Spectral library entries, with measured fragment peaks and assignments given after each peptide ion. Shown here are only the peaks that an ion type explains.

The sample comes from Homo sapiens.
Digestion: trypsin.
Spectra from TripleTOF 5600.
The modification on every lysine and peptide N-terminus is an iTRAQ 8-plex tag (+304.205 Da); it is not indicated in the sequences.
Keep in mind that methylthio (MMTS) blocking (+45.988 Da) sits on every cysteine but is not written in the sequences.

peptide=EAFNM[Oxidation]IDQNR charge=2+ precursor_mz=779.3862
```
175.118 <34.8> = y1
305.211 <21.7> = whole tag
406.268 <13.0> = a1
417.225 <100.0> = y3
434.258 <95.6> = b1
532.247 <39.1> = y4
652.373 <21.7> = b3
906.414 <13.0> = y7
913.423 <13.0> = b5
1026.506 <8.7> = b6
1141.548 <9.0> = b7
```
Estimated confidence: 99%